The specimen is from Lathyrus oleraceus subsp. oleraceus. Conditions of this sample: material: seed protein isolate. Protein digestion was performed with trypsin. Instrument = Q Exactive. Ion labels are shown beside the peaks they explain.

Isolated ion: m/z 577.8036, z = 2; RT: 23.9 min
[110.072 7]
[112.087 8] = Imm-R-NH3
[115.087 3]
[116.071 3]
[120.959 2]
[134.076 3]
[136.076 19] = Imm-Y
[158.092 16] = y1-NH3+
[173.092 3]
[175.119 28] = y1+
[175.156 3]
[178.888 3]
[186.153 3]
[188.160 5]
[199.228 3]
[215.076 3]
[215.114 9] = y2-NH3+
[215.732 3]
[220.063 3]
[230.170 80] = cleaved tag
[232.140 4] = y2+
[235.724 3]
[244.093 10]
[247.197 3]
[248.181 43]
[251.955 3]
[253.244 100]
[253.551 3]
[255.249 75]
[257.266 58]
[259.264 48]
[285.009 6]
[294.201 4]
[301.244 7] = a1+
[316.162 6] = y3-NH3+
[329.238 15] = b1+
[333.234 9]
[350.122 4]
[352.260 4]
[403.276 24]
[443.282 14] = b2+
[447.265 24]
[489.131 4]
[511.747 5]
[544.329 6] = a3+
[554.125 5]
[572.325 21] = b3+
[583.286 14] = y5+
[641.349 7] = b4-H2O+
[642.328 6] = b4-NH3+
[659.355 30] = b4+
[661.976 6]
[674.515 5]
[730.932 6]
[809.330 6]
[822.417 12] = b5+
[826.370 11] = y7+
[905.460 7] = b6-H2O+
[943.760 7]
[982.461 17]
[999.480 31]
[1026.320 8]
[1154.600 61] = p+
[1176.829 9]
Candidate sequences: {"[TMT6plex]-VNESYTGR": 0.99}
Modifications: a TMT 6/10/11-plex tag on the N-terminus
Molecular formula: C46[13C]4H80N13[15N]O17
Monoisotopic mass: 1153.5930 Da
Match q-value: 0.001